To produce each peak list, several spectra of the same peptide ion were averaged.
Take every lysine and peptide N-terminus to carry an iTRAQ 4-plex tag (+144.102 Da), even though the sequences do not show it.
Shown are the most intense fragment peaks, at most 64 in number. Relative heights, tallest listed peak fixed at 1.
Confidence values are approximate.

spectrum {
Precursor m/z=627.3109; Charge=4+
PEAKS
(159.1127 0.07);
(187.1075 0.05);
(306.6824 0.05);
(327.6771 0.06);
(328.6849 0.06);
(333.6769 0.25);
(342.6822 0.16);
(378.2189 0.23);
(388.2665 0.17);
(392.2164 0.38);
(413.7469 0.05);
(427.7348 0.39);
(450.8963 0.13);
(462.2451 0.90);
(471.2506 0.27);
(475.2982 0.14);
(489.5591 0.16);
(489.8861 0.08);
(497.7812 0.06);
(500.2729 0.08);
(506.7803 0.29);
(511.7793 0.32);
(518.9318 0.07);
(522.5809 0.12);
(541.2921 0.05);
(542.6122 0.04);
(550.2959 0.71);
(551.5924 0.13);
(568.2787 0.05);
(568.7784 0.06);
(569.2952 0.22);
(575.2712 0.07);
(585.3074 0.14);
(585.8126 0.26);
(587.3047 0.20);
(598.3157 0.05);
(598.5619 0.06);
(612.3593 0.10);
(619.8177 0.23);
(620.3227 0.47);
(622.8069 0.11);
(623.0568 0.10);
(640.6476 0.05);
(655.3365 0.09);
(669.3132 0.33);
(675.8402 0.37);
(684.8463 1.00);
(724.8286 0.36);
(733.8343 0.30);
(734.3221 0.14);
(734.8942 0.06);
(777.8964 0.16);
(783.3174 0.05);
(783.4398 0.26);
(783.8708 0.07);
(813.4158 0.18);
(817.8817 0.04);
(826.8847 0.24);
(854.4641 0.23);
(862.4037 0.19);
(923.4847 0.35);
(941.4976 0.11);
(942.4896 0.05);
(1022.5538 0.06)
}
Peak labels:
ion	m/z
y2	388.2665
y3	475.2982
y4	612.3593
y4^2	306.6824
y6^2	413.7469
y8^2	506.7803
y9^2	550.2959
y10^2	585.8126
y11^2	669.3132
y12^2	733.8343
y12^3	489.5591
y13^3	522.5809
y14^2	826.8847
y14^3	551.5924
y15^2	862.4037
y15^3	575.2712
y17^3	640.6476
b3	500.2729
b4	587.3047
b5^2	342.6822
b6^2	392.2164
b7	854.4641
b7^2	427.7348
b8	941.4976
b8^2	471.2506
b10^2	585.3074
y9-H2O^2	541.2921
y11-H3PO4^2	620.3227
y12-H3PO4^2	684.8463
y12-H2O^2	724.8286
y14-H3PO4^2	777.8964
y14-H2O^2	817.8817
y15-H3PO4^2	813.4158
b4-H2O	569.2952
b5-H2O^2	333.6769
b8-H2O	923.4847
b8-H2O^2	462.2451
b9-H2O	1022.5538
b9-H2O^2	511.7793
b11-H3PO4^2	619.8177
b12-H3PO4^2	655.3365
prec-H2O^4	622.8069
prec-NH3^4	623.0568
internal SV-CO	159.1127
internal SV	187.1075
y12^3 isotope	489.8861
b8 isotope	942.4896
Call: HAFSPVASVES(ph)ASGETLHSPK
Est. probability: 95%
Modified residues: phosphorylation on S11 | Chemical formula: C101[13C]6H169N28[15N]2O37P | Share of listed intensity explained: 85% | From protein: Alpha-2-HS-glycoprotein (Ahsg, P29699) | Organism: Mus musculus

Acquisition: Source species: Mus musculus. Note that fragmentation was by HCD.